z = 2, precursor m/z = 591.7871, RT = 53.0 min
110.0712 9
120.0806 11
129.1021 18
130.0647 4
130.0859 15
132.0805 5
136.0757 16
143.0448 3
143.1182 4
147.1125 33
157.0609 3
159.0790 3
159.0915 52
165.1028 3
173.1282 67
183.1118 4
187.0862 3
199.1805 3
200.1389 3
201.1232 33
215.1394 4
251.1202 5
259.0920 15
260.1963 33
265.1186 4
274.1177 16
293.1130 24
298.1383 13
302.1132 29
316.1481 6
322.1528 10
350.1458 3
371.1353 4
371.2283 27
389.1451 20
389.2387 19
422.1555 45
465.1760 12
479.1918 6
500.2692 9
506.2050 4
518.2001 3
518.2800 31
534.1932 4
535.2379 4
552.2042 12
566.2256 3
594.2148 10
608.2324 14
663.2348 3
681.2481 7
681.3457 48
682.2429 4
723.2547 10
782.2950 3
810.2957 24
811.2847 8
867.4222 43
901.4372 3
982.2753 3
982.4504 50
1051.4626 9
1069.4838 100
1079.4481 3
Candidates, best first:
1) ISDWYEEIK (very strong)
PTMs: none
Molecular formula: C55H79N11O18
Calculated mass: 1181.5605 Da
Mass error: -0.7 ppm
Share of listed intensity explained: 84%
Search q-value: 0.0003
Neutral mass: 1181.560 Da
Stretches of unproven order: none
Assigned peaks: y1 +K 147.1125 | y2 +I 260.1963 | y3 +E 389.2387 | y4 +E 518.2800 | y5 +Y 681.3457 | y6 +W 867.4222 | y7 +D 982.4504 | y8 +S 1069.4838 | b2 +IS 201.1232 | b3 +D 316.1481 | y1-H2O 129.1021 | y1-NH3 130.0859 | y3-H2O 371.2283 | y4-H2O 500.2692 | y8-H2O 1051.4626 | b2-H2O 183.1118 | b3-H2O 298.1383 | a2 173.1282 | int. EE 259.0920 | int. YE-CO 265.1186 | int. DW-CO 274.1177 | int. YE 293.1130 | int. DW 302.1132 | int. SDW-H2O 371.1353 | int. SDW 389.1451 | int. YEE 422.1555 | int. DWY 465.1760 | int. WYE 479.1918 | int. YEEI 535.2379 | int. SDWY 552.2042 | int. DWYE 594.2148 | int. WYEE 608.2324 | immonium Y 136.0757 | immonium W 159.0915

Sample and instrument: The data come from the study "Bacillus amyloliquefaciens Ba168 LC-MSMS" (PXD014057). Organism: Bacillus amyloliquefaciens. The proteins were cleaved with trypsin. The spectra were recorded on Q Exactive.